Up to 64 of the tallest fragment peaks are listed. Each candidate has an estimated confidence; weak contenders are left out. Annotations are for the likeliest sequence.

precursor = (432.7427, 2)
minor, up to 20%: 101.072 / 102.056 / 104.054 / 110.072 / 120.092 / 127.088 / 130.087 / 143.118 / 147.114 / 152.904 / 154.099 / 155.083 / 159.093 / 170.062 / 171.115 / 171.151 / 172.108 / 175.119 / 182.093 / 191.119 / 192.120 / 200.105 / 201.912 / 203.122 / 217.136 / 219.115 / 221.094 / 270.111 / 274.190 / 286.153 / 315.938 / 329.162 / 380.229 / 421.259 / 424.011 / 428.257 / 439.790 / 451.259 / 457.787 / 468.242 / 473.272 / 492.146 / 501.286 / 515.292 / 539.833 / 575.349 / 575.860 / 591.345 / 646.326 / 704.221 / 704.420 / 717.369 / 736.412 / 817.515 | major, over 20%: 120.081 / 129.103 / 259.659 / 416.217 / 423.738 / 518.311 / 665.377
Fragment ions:
175.119  y1 +R
274.190  y2 +V
421.259  y3 +F
518.311  y4 +P
259.659  y4 2+
665.377  y5 +F
736.412  y6 +A
200.105  b2 +QA
501.286  y4-NH3
182.093  b2-H2O
329.162  b3-H2O
101.072  a1
172.108  a2
423.738  prec-H2O 2+
191.119  internal AF-CO
219.115  internal AF
120.081  immonium F
192.120  internal AF-CO M+1
Likeliest peptide: QAFPFVR, confident
Modifications: none
Share of listed intensity explained: 56%
Protein: RNA polymerase sigma factor 54 interaction domain protein (DEACI_0794, A0A8S0Y038)
Protein's organism: Acididesulfobacillus acetoxydans
Measured neutral mass: 863.471 Da
Residues the ladder does not order: none

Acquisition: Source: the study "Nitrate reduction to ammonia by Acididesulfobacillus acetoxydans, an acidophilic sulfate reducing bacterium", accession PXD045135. The sample originates from Acididesulfobacillus acetoxydans. Experimental condition: strain: DSM 29876; material: cells; medium: anoxic basal medium with glycerol and yeast extract; time: mid-exponential phase; treatment: nitrate as electron acceptor (20 mM nitrate). The proteins were cleaved with trypsin. Acquired on Orbitrap Exploris 480 with HCD.